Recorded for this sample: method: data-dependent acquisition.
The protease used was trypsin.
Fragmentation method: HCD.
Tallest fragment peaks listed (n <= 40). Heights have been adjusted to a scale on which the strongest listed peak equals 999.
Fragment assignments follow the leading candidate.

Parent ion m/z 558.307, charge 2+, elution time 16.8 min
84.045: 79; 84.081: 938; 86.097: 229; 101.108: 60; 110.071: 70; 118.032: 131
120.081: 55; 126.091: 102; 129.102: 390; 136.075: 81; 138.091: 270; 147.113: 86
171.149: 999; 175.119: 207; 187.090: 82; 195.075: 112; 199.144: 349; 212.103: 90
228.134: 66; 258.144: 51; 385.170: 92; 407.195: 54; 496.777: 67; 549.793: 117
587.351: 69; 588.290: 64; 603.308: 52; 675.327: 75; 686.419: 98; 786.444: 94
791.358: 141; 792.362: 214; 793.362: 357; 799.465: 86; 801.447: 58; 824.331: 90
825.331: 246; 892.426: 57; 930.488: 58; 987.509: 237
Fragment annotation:
| m/z | ion |
|---|---|
| 175.119 | y1 |
| 587.351 | y4 |
| 686.419 | y5 |
| 801.447 | y6 |
| 930.488 | y7 |
| 987.509 | y8 |
| 101.108 | a1 |
| 549.793 | precursor-NH3^2+ |
| 84.045 | imm. E-H2O |
| 84.081 | imm. K-NH3 |
| 86.097 | imm. L/I |
| 126.091 | imm. K(ac)-NH3 |
First choice: KGEDVEK(ac)LR, favoured, 75%
Precursor neutral mass: 1114.599 Da